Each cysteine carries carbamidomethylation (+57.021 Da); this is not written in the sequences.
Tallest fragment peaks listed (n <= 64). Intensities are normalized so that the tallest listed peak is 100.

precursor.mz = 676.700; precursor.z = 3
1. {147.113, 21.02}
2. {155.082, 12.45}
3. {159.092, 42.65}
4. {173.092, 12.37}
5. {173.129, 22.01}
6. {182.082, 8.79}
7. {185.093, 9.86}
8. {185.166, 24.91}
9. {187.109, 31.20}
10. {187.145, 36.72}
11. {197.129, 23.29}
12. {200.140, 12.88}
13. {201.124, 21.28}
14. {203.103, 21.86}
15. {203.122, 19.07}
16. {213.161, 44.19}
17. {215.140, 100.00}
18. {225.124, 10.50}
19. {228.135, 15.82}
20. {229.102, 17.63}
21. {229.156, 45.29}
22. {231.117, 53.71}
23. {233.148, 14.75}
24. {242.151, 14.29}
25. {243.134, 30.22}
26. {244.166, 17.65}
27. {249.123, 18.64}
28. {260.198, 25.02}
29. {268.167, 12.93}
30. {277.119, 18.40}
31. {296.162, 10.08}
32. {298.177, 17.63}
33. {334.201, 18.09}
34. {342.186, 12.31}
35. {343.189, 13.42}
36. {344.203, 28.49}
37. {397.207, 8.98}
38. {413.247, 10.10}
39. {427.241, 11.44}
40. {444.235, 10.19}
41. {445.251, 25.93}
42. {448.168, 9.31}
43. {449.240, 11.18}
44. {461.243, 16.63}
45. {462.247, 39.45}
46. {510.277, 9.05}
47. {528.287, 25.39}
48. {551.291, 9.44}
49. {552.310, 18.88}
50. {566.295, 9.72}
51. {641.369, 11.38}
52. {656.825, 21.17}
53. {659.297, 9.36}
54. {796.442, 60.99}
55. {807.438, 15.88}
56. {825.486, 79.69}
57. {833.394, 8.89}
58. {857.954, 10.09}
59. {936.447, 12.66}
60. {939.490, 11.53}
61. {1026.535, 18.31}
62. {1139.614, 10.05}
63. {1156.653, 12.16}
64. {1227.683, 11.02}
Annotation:
147.113  y1+
260.198  y2+
825.486  y7+
413.247  y7++
1156.653  y10+
1227.683  y11+
807.438  y15++
857.954  y16++
243.134  b2+
1139.614  y10-NH3+
225.124  b2-H2O+
296.162  b3-H2O+
397.207  b4-H2O+
215.140  a2+
342.186  int(MLP)
566.295  int(PPKQD)
Possible sequences:
1. ELATSGELASMLPPKQDLK (confidence 0.90)
Modified residues: none
Formula: C88H150N22O30S
Explained intensity: 28%
Bond coverage: 8 of 18
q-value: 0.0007
Precursor neutral mass: 2027.078 Da

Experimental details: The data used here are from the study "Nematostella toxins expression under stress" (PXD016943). This one is from Nematostella vectensis. Sample details: material: whole polyps (3 females pooled); strain: North Carolina population; treatment: control (20 °C, normal conditions). Enzyme: trypsin. Peptides were fragmented with HCD and the spectra were recorded on Q Exactive.